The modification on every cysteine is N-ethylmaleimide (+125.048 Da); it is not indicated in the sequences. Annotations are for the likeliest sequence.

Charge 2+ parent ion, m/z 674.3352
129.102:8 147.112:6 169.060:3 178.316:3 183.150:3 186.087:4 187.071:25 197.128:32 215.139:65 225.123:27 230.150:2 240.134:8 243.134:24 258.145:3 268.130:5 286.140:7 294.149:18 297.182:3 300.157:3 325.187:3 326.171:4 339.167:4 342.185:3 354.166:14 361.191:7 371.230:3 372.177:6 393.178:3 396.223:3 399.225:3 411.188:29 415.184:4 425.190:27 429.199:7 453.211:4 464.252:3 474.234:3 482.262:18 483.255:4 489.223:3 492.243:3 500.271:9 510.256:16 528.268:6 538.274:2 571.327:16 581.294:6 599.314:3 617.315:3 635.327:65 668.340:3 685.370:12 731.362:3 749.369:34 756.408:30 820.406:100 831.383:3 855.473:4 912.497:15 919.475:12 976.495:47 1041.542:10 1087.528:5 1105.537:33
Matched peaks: 147.112 (y1 +K), 294.149 (y2 +M(ox)), 425.190 (y3 +M), 538.274 (y4 +I), 635.327 (y5 +P), 749.369 (y6 +N), 820.406 (y7 +A), 919.475 (y8 +V), 976.495 (y9 +G), 1105.537 (y10 +E), 243.134 (b2 +EL), 372.177 (b3 +E), 429.199 (b4 +G), 528.268 (b5 +V), 129.102 (y1-18), 230.150 (y2-64), 361.191 (y3-64), 571.327 (y5-64), 685.370 (y6-64), 756.408 (y7-64), 855.473 (y8-64), 912.497 (y9-64), 1041.542 (y10-64), 1087.528 (y10-18), 225.123 (b2-18), 354.166 (b3-18), 411.188 (b4-18), 510.256 (b5-18), 581.294 (b6-18), 215.139 (a2), 500.271 (a5), 169.060 (int EG-18), 186.087 (int AN), 187.071 (int EG), 268.130 (int EGV-18), 286.140 (int EGV), 300.157 (int LEG), 325.187 (int NPI), 342.185 (int PIM), 396.223 (int ANPI), 399.225 (int LEGV), 489.223 (int PIMM(ox))
Potential peptides:
1) ELEGVANPIMM(ox)K (probable, 95%)
Formula: C57H98N14O19S2
Calculated mass: 1346.6574 Da
Error: -1.2 ppm
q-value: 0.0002
Observed mass: 1346.656 Da

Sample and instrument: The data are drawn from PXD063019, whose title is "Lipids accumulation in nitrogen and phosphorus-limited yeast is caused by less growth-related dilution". Species in the dataset: Yarrowia lipolytica and Rhodotorula toruloides. Sample details: strain: IFO0880; material: cells; method: label-free data-dependent acquisition, Orbitrap Fusion Lumos. Proteins were cut into peptides with trypsin. Fragmentation: HCD.